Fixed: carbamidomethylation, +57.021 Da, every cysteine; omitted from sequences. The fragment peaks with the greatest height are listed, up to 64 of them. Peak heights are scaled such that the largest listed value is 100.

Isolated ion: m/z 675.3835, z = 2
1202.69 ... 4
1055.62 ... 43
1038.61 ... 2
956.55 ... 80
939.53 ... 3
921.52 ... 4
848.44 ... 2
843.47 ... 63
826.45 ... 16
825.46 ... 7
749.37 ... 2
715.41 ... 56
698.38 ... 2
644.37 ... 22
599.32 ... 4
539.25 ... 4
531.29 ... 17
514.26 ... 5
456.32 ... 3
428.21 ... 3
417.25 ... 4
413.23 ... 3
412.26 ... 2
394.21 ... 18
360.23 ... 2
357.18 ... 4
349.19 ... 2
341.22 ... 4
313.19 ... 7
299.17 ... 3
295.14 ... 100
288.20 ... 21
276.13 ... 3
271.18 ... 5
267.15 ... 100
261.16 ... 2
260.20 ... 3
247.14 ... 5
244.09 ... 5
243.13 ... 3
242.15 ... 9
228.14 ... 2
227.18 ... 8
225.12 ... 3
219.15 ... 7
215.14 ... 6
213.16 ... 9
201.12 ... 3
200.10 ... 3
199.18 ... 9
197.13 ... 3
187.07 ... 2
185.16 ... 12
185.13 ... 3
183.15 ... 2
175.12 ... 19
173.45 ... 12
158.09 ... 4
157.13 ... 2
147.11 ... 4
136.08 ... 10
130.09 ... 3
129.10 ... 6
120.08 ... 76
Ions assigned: 175.12 is y1, 288.20 is y2, 417.25 is y3, 531.29 is y4, 644.37 is y5, 715.41 is y6, 843.47 is y7, 956.55 is y8, 1055.62 is y9, 1202.69 is y10, 295.14 is b2, 394.21 is b3, 158.09 is y1-NH3, 271.18 is y2-NH3, 514.26 is y4-NH3, 698.38 is y6-NH3, 825.46 is y7-H2O, 826.45 is y7-NH3, 413.23 is y7-H2O 2+, 939.53 is y8-NH3, 267.15 is a2, 157.13 is internal AI-CO, 185.13 is internal AI, 185.16 is internal VL-CO, 200.10 is internal QA, 213.16 is internal VL, 215.14 is internal EL-CO, 219.15 is internal FV-CO, 225.12 is internal EL-H2O, 228.14 is internal IN, 242.15 is internal LQ, 243.13 is internal EL, 244.09 is internal NE, 247.14 is internal FV, 299.17 is internal AIN, 313.19 is internal LQA, 341.22 is internal VLQ, 357.18 is internal INE, 360.23 is internal FVL, 412.26 is internal VLQA, 428.21 is internal AINE, 120.08 is immonium F
Suggested sequence: FFVLQAINELR (99%)
Calculated mass: 1348.7503 Da
Precursor mass error: +1.6 ppm
Protein match: SNF2 family N-terminal domain protein (HMPREF0397_0344, D5RAV9)
Position in protein: 706-716
Protein's organism: Fusobacterium nucleatum
Precursor neutral mass: 1348.752 Da
Order not fixed by the main ion series: none

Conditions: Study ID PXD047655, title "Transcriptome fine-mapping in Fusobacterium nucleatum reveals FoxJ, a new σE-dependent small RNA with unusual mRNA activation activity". Source species: Fusobacterium nucleatum subsp. nucleatum ATCC 23726. The sample: strain: ATCC 23726; material: cells; genome: NZ_CP028109.1. Proteins were subjected to digestion with trypsin. Spectra were recorded on Orbitrap Fusion using HCD fragmentation.